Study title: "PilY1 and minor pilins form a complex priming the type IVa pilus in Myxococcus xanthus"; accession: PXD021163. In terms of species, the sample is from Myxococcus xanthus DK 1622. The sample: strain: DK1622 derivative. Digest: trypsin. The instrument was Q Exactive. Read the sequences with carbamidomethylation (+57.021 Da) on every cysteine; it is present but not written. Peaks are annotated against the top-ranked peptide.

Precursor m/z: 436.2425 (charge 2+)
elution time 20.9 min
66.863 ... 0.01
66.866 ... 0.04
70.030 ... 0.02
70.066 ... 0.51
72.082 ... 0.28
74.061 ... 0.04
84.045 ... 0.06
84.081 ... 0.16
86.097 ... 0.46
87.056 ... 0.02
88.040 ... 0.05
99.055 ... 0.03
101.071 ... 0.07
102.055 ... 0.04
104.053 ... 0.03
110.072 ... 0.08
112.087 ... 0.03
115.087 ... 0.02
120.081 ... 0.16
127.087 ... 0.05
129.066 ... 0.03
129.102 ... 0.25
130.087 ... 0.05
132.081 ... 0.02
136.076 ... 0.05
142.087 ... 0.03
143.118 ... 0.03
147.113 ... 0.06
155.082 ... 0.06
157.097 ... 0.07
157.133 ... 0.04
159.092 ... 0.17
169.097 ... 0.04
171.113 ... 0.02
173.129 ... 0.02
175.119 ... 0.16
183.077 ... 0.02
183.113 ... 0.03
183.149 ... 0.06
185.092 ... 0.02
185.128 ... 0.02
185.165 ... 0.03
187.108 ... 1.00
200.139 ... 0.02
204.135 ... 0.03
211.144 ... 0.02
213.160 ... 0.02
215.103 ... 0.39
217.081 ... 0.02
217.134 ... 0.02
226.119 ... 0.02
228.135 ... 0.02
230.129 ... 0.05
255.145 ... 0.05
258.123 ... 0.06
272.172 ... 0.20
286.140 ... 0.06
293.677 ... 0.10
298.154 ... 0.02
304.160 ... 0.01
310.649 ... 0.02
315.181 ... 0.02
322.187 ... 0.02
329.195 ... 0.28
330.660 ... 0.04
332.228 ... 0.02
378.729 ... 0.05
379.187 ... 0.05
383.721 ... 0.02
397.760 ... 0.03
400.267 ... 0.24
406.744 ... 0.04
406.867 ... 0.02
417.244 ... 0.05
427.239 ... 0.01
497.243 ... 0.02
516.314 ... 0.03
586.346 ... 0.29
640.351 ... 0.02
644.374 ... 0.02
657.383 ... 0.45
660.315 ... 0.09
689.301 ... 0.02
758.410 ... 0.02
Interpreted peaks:
immonium P 70.066
immonium V 72.082
immonium K-NH3 84.081
a1 88.040
immonium R-NH3 112.087
int VA-CO 143.118
immonium W 159.092
int VA 171.113
y1 175.119
a2 187.108
b2 215.103
int AW-CO 230.129
y2-NH3 255.145
int AW 258.123
y2 272.172
b3 286.140
y4^2+ 293.677
int WK 315.181
y5^2+ 329.195
y6^2+ 378.729
y3 400.267
precursor-H2O^2+ 427.239
y4 586.346
y5-NH3 640.351
y5 657.383
Candidates, best first:
  DVAWKPR	high
Mods: none; Elemental formula: C40H62N12O10; Monoisotopic mass: 870.4712 Da; Bonds covered: 6 of 6; Taxon: Myxococcus xanthus; Residues whose order the peaks leave open: none